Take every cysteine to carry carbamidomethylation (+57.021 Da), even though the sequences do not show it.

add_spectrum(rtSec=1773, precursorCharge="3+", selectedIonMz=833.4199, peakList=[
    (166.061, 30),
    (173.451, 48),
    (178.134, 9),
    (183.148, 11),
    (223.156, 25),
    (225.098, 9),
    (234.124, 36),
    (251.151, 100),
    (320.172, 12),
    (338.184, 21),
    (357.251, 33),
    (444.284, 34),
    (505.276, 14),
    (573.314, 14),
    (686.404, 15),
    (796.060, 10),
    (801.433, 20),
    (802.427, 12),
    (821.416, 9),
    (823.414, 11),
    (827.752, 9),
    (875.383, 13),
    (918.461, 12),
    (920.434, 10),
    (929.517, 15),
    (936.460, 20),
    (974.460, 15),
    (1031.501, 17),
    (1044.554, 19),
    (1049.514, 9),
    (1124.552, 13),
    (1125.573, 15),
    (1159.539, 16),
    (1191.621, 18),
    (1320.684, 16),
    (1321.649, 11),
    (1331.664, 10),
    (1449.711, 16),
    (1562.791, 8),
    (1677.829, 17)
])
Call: LHSVNNGVDLEEFDKDIESPIK, almost certain, 99%
Monoisotopic mass: 2497.2336 Da
Explained intensity: 61%
Cleavages seen: 15 of 21
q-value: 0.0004
Taxon: Fusobacterium nucleatum
Measured neutral mass: 2497.238 Da
Assignments:
| m/z | ion |
|---|---|
| 357.251 | y3 |
| 444.284 | y4 |
| 573.314 | y5 |
| 686.404 | y6 |
| 801.433 | y7 |
| 929.517 | y8 |
| 1044.554 | y9 |
| 1191.621 | y10 |
| 1320.684 | y11 |
| 1449.711 | y12 |
| 1562.791 | y13 |
| 1677.829 | y14 |
| 1031.501 | y18²⁺ |
| 1124.552 | y20²⁺ |
| 251.151 | b2 |
| 338.184 | b3 |
| 821.416 | b8 |
| 936.460 | b9 |
| 320.172 | b3-H2O |
| 223.156 | a2 |
| 827.752 | precursor-NH3³⁺ |
| 225.098 | int HS |

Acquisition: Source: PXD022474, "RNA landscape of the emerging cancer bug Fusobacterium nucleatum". Source species: Fusobacterium nucleatum subsp. nucleatum ATCC 23726. Conditions of this sample: strain: ATCC 23726. enzyme=trypsin. Which instrument and fragmentation? Orbitrap Fusion and HCD.